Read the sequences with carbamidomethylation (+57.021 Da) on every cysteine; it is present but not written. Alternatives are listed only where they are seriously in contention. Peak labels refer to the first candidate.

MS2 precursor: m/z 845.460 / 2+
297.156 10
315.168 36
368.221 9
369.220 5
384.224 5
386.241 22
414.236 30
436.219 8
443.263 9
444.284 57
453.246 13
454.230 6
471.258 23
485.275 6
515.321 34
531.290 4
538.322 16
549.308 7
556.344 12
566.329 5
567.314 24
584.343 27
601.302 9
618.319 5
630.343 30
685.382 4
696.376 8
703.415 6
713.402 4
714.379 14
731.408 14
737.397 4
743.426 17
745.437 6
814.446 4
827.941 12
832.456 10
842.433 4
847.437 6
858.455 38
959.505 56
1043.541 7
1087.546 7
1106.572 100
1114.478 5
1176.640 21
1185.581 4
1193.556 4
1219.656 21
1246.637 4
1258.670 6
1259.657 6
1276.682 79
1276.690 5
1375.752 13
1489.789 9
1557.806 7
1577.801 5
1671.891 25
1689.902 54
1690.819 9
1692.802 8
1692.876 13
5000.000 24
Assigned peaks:
m/z 444.284: y4
m/z 515.321: y5 +A
m/z 630.343: y6 +D
m/z 743.426: y7 +L
m/z 858.455: y8 +D
m/z 959.505: y9 +T
m/z 1106.572: y10 +F
m/z 1219.656: y11 +L
m/z 1276.682: y12 +G
m/z 1375.752: y13 +V
m/z 1489.789: y14 +N
m/z 315.168: b3 +LSN
m/z 414.236: b4 +V
m/z 471.258: b5 +G
m/z 584.343: b6 +L
m/z 731.408: b7 +F
m/z 832.456: b8 +T
m/z 1246.637: b12
m/z 1258.670: y12-H2O
m/z 1259.657: y12-NH3
m/z 297.156: b3-H2O
m/z 453.246: b5-H2O
m/z 454.230: b5-NH3
m/z 566.329: b6-H2O
m/z 567.314: b6-NH3
m/z 713.402: b7-H2O
m/z 714.379: b7-NH3
m/z 814.446: b8-H2O
m/z 1043.541: b10-NH3
m/z 386.241: a4
m/z 443.263: a5
m/z 556.344: a6
m/z 703.415: a7
m/z 1689.902: p
m/z 384.224: NVGL internal
Possible peptides:
#1 LSNVGLFTDLDAPISK	near certain
Share of listed intensity explained: 76%
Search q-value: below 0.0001
Residues whose order the peaks leave open: L1-S2, P13-K16

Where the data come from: The sample was prepared from Adineta vaga. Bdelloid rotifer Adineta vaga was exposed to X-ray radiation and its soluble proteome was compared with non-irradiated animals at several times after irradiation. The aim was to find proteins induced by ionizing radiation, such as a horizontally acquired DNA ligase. Recorded for this sample: material: whole animal soluble protein extract. Digestion of the proteins employed trypsin. MS instrument: timsTOF Pro.